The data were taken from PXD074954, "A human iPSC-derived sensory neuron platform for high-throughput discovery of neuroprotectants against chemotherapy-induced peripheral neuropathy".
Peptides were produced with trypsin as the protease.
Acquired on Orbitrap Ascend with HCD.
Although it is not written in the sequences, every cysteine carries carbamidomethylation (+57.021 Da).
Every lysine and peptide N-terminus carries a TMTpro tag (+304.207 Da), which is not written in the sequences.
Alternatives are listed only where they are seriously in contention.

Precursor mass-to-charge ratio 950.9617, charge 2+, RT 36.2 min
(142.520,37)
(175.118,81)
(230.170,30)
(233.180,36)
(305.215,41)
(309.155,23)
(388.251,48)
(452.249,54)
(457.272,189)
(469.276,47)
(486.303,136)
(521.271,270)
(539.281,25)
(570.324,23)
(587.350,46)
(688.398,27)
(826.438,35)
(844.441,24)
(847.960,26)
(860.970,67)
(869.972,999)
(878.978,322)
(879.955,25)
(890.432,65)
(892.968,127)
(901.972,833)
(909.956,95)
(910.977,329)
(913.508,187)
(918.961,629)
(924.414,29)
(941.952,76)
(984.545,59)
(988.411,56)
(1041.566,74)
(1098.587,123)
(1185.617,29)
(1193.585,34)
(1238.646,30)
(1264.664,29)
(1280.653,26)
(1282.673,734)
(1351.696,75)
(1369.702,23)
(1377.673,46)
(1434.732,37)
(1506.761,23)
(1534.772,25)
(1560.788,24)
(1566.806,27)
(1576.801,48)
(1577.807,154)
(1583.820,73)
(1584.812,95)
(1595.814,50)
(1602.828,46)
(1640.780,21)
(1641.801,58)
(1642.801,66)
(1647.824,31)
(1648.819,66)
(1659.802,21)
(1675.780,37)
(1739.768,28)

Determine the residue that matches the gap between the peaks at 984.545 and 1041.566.
For a gap of 57.021, the match is glycine (G), with residue mass 57.021.

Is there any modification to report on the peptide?
Yes. To be listed: oxidation on M1 and phosphorylation on S2.

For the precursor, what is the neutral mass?
1899.909 Da, calculated as (m/z − 1.00728) × 2.

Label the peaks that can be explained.
- y1+, 175.12
- intact tag, 305.22
- b1+, 452.25
- y4-NH3+, 469.28
- y4+, 486.30
- b2-H3PO4+, 521.27
- y5-NH3+, 570.32
- y5+, 587.35
- y6+, 688.40
- b7-H3PO4+, 890.43
- precursor-H3PO4++, 901.97
- y8+, 913.51
- precursor-CH4SO++, 918.96
- b7-CH4SO+, 924.41
- precursor-H2O++, 941.95
- y9+, 984.55
- b7+, 988.41
- y10+, 1041.57
- y11+, 1098.59
- y12+, 1185.62
- y13-H2O+, 1264.66
- y13+, 1282.67
- y14-H3PO4+, 1351.70

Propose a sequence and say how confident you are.
M(+15.99)S(+79.97)PSGGAPQTTPTLR
Confidence: confident, 99%